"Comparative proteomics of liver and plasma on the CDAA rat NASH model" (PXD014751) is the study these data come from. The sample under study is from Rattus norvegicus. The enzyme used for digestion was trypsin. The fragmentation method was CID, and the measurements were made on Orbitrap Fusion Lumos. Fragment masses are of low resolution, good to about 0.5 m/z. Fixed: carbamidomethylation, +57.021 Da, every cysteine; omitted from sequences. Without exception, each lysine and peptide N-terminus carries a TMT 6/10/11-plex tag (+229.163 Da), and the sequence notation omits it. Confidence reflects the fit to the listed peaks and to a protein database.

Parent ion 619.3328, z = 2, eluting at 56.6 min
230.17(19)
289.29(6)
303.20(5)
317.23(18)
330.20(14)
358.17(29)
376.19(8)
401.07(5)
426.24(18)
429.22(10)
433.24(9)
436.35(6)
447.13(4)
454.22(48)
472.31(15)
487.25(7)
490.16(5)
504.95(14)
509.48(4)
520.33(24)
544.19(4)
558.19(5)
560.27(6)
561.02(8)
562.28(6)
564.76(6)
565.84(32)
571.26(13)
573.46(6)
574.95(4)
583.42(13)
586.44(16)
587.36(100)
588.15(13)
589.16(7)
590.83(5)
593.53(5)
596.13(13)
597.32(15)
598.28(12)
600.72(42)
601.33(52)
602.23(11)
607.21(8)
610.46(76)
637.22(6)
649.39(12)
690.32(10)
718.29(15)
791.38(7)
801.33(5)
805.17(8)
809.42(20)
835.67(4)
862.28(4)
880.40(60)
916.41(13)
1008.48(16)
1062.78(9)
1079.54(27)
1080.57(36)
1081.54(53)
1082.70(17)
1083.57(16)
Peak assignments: 376.19 (y1+ +K), 433.24 (y2+ +G), 520.33 (y3+ +S), 649.39 (y4+ +E), 809.42 (y5+ +C), 880.40 (y6+ +A), 358.17 (b1+ +Q), 429.22 (b2+ +A), 718.29 (b4+ +CE), 862.28 (b6+ +SG), 791.38 (y5-H2O+), 571.26 (b3-H2O+), 330.20 (a1+), 690.32 (a4+), 610.46 (prec-H2O++)
Proposed sequence: QACESGK 0.99
PTMs: only the fixed ones
Calculated monoisotopic mass: 1236.6538 Da
Error: -2.2 ppm
Explained intensity: 29%
From protein: Interferon-induced helicase C domain-containing protein 1 (Ifih1, A6HLW0)
Position in protein: 354-360
Observed mass: 1236.651 Da
Order taken from the database: none